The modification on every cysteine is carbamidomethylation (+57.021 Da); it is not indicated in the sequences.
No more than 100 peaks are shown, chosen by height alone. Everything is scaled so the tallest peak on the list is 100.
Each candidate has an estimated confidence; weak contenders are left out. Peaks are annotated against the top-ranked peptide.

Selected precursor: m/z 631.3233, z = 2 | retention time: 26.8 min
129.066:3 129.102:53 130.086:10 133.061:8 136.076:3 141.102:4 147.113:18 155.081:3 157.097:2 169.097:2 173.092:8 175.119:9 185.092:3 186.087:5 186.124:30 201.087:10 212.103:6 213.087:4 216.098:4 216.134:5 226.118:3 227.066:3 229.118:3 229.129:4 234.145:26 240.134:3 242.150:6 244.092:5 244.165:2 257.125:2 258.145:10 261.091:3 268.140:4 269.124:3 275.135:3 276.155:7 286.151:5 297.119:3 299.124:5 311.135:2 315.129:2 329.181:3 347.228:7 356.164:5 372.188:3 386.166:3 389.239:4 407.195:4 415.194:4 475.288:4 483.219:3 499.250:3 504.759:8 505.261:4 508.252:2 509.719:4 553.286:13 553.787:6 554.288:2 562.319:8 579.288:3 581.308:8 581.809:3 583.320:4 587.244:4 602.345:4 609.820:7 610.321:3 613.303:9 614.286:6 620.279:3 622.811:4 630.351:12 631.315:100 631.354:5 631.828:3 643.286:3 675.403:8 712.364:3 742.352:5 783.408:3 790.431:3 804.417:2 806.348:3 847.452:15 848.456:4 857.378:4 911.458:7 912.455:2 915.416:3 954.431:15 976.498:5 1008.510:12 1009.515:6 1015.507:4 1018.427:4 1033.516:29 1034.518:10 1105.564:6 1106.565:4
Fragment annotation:
- 147.113: y1 +K
- 234.145: y2 +S
- 347.228: y3 +L
- 475.288: y4 +Q
- 562.319: y5 +S
- 675.403: y6 +L
- 790.431: y7 +D
- 847.452: y8 +G
- 976.498: y9 +E
- 1033.516: y10 +G
- 581.308: y11²⁺ +K
- 229.129: b2 +(+43.01)-GK
- 286.151: b3 +G
- 415.194: b4 +E
- 587.244: b6 +GD
- 915.416: b9 +LSQ
- 129.102: y1-H2O
- 130.086: y1-NH3
- 216.134: y2-H2O
- 1015.507: y10-H2O
- 508.252: y10-H2O²⁺
- 212.103: b2-NH3
- 268.140: b3-H2O
- 269.124: b3-NH3
- 622.811: precursor-NH3²⁺
- 244.092: internal GEG
- 329.181: internal LSQ
- 372.188: internal KGEG
- 581.809: y11²⁺ isotope
- 848.456: y8 isotope
- 1034.518: y10 isotope
Possible sequences: {"(+43.01)-GKGEGDLSQLSK": "99%"}
Elemental formula: C51H88N16O21
Theoretical neutral mass: 1260.6310 Da
Precursor mass error: +0.8 ppm
Matched intensity: 37%
Bonds covered: 11 of 11
Protein match: Spliceosome-associated protein CWC15 homolog (CWC15, Q9P013)
Location: 17-28
Species: Homo sapiens
Stretches of unproven order: none

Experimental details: Sample organism: Homo sapiens. Conditions of this sample: clinical group: histologically normal; time: adult; material: CD4+ T cells; extract: basic reversed-phase peptide fractionation; method: basic reversed-phase fractionation, LTQ Orbitrap Elite; fraction: 11. Proteins were cut into peptides with trypsin. Fragmented by HCD.